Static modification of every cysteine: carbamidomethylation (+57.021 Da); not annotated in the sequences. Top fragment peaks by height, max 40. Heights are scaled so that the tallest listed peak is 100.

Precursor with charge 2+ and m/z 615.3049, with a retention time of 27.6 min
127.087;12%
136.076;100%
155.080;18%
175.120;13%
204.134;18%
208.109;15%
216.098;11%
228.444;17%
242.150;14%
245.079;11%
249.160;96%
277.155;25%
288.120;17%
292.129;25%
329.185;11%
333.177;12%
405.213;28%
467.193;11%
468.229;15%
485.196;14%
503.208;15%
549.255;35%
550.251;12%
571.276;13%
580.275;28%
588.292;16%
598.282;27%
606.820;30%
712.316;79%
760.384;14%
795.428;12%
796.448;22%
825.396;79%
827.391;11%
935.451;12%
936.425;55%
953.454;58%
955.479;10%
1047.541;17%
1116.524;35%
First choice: IYQLYSEEGK [0.99]
Modifications: none | Elemental formula: C56H84N12O19 | Error: -1.9 ppm | Taxon: Rattus norvegicus | Observed mass: 1228.595 Da | Residues the ladder does not order: S6-E7, G9-K10
Ions assigned: y2 204.13, y3 333.18, y5 549.26, y6 712.32, y7 825.40, y8 953.45, y9 1116.52, b2 277.16, b3 405.21, y8-H2O 935.45, y8-NH3 936.43, y8-H2O++ 468.23, y9-NH3++ 550.25, a2 249.16, internal QL 242.15, internal YQ 292.13, imm(Y) 136.08

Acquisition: Taxon: Rattus norvegicus. Experimental condition: material: decellularized polycaprolactone fiber reinforced biotube. Cleaved with trypsin. MS instrument: Orbitrap Fusion | fragmentation: HCD.